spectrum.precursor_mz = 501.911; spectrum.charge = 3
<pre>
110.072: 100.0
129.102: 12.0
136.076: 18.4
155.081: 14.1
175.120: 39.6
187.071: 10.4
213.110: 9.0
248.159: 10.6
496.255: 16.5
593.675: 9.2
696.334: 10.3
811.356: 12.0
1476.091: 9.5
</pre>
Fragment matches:
y1+ +R: 175.120
y4+ +SYA: 496.255
y6+ +AE: 696.334
y7+ +D: 811.356
AD internal: 187.071
Imm-H: 110.072
Imm-Y: 136.076
Candidate: HKNELADAESYAR (90%)
Mods: none | Calculated mass: 1502.7114 Da | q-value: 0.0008 | Stretches of unproven order: H1-A6, A8-E9, S10-A12

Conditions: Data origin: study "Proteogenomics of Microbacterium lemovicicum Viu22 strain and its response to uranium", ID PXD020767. This sample is of Microbacterium sp. LEw-1055 origin. Conditions of this sample: strain: Viu22. Proteolytic enzyme: trypsin. Acquisition instrument: Q Exactive HF.